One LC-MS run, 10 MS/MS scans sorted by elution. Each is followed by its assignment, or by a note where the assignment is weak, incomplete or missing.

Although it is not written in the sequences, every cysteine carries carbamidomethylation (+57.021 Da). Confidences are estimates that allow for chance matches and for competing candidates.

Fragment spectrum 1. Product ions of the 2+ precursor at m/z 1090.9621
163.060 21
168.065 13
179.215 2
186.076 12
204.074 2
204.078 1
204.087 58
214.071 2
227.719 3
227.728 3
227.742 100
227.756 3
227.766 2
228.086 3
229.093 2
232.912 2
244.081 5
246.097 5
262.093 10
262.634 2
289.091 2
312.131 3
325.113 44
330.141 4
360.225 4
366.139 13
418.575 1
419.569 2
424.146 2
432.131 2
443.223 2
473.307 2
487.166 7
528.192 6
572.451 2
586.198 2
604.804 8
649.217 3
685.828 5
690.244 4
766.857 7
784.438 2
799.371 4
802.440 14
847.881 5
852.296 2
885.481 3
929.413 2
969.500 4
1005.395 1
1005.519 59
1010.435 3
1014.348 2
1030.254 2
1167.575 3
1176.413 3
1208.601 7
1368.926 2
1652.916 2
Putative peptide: N[+1378.4757]NTIVNK
Match probability: 90%
Elemental formula: C85H145N13O52; Precursor error: -0.2 ppm; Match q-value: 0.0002
Fragment ions:
  168.065 ox HexNAc-2H2O
  186.076 ox HexNAc-H2O
  204.087 ox HexNAc
  229.093 b2
  312.131 b3-H2O
  330.141 b3
  360.225 y3
  366.139 ox HexHexNAc
  443.223 b4
  473.307 y4
  528.192 ox Hex2HexNAc
  604.804 Y2^2
  685.828 Y3^2
  766.857 Y4^2
  802.440 Y0
  847.881 Y5^2
  1005.519 Y1
  1208.601 Y2

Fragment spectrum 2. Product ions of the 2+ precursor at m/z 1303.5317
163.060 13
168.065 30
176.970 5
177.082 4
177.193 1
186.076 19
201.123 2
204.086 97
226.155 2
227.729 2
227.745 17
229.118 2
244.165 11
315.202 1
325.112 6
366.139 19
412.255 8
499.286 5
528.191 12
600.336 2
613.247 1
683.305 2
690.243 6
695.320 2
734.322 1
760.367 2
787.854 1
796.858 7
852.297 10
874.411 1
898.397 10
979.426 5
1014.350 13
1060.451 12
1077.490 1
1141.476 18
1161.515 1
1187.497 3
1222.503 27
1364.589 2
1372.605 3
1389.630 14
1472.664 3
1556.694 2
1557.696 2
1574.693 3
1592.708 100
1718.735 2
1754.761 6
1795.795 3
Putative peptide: VETGEN[+1216.4229]CTSPAPK
Match probability: 90%
Elemental formula: C102H168N18O58S; Precursor error: +0.7 ppm; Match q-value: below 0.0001
Fragment ions:
  168.065 ox HexNAc-2H2O
  186.076 ox HexNAc-H2O
  201.123 a2
  204.086 ox HexNAc
  226.155 y2-H2O
  229.118 b2
  244.165 y2
  315.202 y3
  366.139 ox HexHexNAc
  412.255 y4
  499.286 y5
  528.191 ox Hex2HexNAc
  600.336 y6
  613.247 b6-NH3
  695.320 Y0^2
  760.367 y7
  796.858 Y1^2
  874.411 y8
  898.397 Y2^2
  979.426 Y3^2
  1060.451 Y4^2
  1141.476 Y5^2
  1161.515 y11
  1389.630 Y0
  1592.708 Y1
  1795.795 Y2

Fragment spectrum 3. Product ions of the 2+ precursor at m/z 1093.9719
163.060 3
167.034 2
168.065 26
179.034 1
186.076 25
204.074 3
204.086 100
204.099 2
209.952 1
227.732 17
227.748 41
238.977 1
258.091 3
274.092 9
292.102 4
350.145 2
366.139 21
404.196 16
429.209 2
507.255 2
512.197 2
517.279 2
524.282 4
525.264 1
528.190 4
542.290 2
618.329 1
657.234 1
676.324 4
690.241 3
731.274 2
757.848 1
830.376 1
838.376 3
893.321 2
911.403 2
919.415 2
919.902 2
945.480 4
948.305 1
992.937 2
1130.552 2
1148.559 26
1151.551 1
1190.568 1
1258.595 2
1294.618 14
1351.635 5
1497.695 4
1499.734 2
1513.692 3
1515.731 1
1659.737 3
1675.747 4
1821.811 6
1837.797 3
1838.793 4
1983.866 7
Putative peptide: GGNVTLPCK carrying about 1241 Da of N-glycan of unsettled composition
Match probability: 90%
Fragment ions:
  168.065 ox HexNAc-2H2O
  186.076 ox HexNAc-H2O
  204.086 ox HexNAc
  258.091 PC internal
  366.139 ox HexHexNAc
  404.196 y3
  429.209 b5
  512.197 ox HexHexNAcFuc
  517.279 y4
  524.282 b6-H2O
  525.264 b6-NH3
  528.190 ox Hex2HexNAc
  542.290 b6
  618.329 y5
  676.324 Y2^2
  838.376 Y4^2
  945.480 Y0
  1148.559 Y1
  1294.618 Y1+Fuc
  1351.635 Y2
  1497.695 Y2+Fuc
  1513.692 Y3
  1675.747 Y4
  1837.797 Y5
  1838.793 Y5+i

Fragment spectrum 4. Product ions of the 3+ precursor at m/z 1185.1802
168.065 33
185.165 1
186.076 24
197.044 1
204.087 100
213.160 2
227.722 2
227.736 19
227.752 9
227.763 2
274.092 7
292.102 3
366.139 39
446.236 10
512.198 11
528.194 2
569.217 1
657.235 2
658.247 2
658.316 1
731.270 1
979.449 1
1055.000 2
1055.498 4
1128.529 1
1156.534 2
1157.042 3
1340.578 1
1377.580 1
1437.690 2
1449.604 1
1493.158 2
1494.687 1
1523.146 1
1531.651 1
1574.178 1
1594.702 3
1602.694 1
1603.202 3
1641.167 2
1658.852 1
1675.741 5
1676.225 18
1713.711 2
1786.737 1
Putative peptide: no reliable match

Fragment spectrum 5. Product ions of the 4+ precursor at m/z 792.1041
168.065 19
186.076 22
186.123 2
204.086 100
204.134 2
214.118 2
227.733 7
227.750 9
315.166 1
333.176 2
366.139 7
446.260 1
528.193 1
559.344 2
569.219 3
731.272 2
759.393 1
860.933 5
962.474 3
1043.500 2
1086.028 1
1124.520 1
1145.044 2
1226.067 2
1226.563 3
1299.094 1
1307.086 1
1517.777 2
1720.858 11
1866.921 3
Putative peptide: NVETNNSTVLIEGK with an N-glycan of composition HexNAc5Hex3Fuc1 (+1647.613 Da); the site is not settled
Match probability: 90%
Fragment ions:
  168.065 ox HexNAc-2H2O
  186.076 ox HexNAc-H2O
  186.123 a2
  204.086 ox HexNAc
  204.134 y2
  214.118 b2
  315.166 a3
  333.176 y3
  366.139 ox HexHexNAc
  446.260 y4
  528.193 ox Hex2HexNAc
  559.344 y5
  759.393 Y0^2
  860.933 Y1^2
  962.474 Y2^2
  1043.500 Y3^2
  1124.520 Y4^2
  1517.777 Y0
  1720.858 Y1
  1866.921 Y1+Fuc

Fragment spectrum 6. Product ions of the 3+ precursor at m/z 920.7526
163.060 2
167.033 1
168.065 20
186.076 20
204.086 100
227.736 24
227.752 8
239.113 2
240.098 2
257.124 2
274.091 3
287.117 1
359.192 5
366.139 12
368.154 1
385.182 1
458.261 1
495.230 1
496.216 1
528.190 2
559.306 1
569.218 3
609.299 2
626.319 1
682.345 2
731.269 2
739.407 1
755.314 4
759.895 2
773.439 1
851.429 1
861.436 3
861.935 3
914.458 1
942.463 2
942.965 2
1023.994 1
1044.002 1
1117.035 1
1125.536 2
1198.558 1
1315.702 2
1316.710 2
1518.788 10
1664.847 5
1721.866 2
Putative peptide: VN[+1444.5339]ETVTITVPDK
Match probability: 90%
Elemental formula: C113H190N18O60; Precursor error: -0.4 ppm; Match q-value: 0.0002
Fragment ions:
  168.065 ox HexNAc-2H2O
  186.076 ox HexNAc-H2O
  204.086 ox HexNAc
  359.192 y3
  366.139 ox HexHexNAc
  458.261 y4
  528.190 ox Hex2HexNAc
  559.306 y5
  626.319 b6-H2O
  739.407 b7-H2O
  759.895 Y1^2
  773.439 y7
  861.436 Y2^2
  861.935 Y2^2+i
  942.463 Y3^2
  942.965 Y3^2+i
  1315.702 Y0
  1316.710 Y0+i
  1518.788 Y1
  1664.847 Y1+Fuc
  1721.866 Y2

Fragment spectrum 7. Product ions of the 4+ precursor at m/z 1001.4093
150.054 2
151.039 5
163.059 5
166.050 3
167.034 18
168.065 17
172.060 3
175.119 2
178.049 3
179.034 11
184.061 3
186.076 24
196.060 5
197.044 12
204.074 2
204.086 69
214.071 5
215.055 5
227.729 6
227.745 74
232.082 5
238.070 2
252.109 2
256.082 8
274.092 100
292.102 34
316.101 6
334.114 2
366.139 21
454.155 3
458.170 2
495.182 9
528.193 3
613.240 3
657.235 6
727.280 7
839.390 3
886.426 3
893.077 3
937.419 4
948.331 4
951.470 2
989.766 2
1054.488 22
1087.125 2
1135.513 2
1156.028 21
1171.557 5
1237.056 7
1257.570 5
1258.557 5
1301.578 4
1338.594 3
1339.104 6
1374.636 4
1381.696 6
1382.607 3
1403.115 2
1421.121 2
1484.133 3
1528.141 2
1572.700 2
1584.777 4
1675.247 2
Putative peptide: unidentified

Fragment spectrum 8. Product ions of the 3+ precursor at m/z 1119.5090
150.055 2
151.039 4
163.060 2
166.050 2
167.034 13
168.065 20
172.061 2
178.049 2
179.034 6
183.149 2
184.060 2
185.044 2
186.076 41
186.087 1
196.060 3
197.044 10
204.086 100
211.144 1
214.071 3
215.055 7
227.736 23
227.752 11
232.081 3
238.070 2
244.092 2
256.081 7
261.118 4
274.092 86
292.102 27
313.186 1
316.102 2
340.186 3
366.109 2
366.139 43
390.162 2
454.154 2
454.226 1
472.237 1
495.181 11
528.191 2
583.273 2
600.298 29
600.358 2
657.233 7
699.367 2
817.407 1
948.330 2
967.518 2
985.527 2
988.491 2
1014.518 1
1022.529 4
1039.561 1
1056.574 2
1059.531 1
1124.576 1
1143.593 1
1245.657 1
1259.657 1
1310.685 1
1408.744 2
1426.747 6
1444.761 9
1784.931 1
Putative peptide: IQASVATNSIASTTVPLENQ plus O-linked sugar of composition HexNAc2Hex2NeuAc2 (+1312.455 Da), site not determined
Match probability: 90%
Fragment ions:
  168.065 ox HexNAc-2H2O
  183.149 PL-CO internal
  186.076 ox HexNAc-H2O
  204.086 ox HexNAc
  211.144 PL internal
  244.092 y2-NH3
  261.118 y2
  274.092 ox NeuAc-H2O
  292.102 ox NeuAc
  313.186 b3
  340.186 PLE internal
  366.139 ox HexHexNAc
  390.162 y3
  454.226 PLEN internal
  528.191 ox Hex2HexNAc
  583.273 y5-NH3
  600.298 y5
  657.233 ox HexHexNAcNeuAc
  699.367 y6
  967.518 b10-H2O
  985.527 b10
  988.491 y9
  1022.529 Y0^2
  1056.574 b11
  1059.531 y10
  1143.593 b12
  1259.657 y12
  1426.747 b15-H2O
  1444.761 b15

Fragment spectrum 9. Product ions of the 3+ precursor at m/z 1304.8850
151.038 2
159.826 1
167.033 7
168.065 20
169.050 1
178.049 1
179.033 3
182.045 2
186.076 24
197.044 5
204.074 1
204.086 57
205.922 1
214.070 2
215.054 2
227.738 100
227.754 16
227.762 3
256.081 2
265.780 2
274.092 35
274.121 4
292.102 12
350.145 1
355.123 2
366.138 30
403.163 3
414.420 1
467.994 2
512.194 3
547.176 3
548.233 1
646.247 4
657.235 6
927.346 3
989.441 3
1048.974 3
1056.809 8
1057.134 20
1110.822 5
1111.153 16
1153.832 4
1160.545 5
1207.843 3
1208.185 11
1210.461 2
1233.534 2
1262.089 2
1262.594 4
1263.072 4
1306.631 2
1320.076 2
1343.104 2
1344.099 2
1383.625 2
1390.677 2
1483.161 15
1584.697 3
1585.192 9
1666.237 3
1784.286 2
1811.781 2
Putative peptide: not identified

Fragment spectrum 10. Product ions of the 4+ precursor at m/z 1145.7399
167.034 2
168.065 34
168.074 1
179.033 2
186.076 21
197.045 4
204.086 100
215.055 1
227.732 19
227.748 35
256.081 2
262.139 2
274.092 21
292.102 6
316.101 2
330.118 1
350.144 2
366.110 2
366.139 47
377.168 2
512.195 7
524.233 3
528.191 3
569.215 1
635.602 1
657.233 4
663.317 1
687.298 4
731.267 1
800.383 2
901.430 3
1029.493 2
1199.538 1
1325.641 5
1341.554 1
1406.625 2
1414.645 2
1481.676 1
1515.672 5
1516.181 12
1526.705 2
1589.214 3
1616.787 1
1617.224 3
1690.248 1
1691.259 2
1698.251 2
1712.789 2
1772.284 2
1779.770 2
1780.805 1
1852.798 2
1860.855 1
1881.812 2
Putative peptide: VDQNDNTSLQWSNPAQQTLYFDDK carrying about 1753 Da of N-glycan of unsettled composition
Match probability: 90%
Fragment ions:
  168.065 ox HexNAc-2H2O
  186.076 ox HexNAc-H2O
  204.086 ox HexNAc
  262.139 y2
  366.139 ox HexHexNAc
  377.168 y3
  512.195 ox HexHexNAcFuc
  524.233 y4
  528.191 ox Hex2HexNAc
  663.317 y11^2
  687.298 y5
  800.383 y6
  901.430 y7
  1029.493 y8
  1325.641 y11
  1515.672 Y1^2
  1516.181 Y1^2+i
  1526.705 y13
  1617.224 Y2^2
  1690.248 Y2+Fuc^2
  1698.251 Y3^2
  1712.789 y14
  1780.805 b16-H2O

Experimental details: Cleaved with trypsin. Peptide fragmentation: HCD.